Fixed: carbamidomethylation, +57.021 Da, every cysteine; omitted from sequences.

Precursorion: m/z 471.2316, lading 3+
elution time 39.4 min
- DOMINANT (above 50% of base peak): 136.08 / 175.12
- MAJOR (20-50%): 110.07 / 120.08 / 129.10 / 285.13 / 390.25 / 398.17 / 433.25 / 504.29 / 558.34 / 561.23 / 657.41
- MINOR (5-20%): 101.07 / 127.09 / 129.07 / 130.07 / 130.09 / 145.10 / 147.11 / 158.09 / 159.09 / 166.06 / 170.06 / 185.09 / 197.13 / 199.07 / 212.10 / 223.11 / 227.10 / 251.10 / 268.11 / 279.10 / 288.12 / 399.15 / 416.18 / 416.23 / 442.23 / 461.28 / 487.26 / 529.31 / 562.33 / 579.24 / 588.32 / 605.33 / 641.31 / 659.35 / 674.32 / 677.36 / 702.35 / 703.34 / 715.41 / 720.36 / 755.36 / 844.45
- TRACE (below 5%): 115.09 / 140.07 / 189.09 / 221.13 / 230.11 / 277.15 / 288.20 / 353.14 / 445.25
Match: QTADYLDTASK[+43.0058]R - high
Chemical formula: C58H94N18O23
Monoisotopic mass: 1410.6739 Da
Error: -0.7 ppm
Share of listed intensity explained: 49%
Organism: Dreissena polymorpha
Residues the ladder does not order: Q1-T2, A3-D4, S10-K11
Marked peaks:
m/z 175.12: y1
m/z 433.25: y3
m/z 504.29: y4
m/z 605.33: y5
m/z 720.36: y6
m/z 230.11: b2
m/z 416.18: b4
m/z 579.24: b5
m/z 158.09: y1-NH3
m/z 416.23: y3-NH3
m/z 487.26: y4-NH3
m/z 702.35: y6-H2O
m/z 703.34: y6-NH3
m/z 212.10: b2-H2O
m/z 398.17: b4-H2O
m/z 399.15: b4-NH3
m/z 561.23: b5-H2O
m/z 674.32: b6-H2O
m/z 101.07: a1
m/z 251.10: internal DY-CO
m/z 277.15: internal YL
m/z 279.10: internal DY
m/z 288.12: internal TAD
m/z 136.08: Y immonium

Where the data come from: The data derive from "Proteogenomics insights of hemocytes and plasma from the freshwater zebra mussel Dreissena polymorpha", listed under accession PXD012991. The biological source of the sample is Dreissena polymorpha. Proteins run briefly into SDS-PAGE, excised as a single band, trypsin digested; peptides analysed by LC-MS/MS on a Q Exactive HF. Digested with trypsin.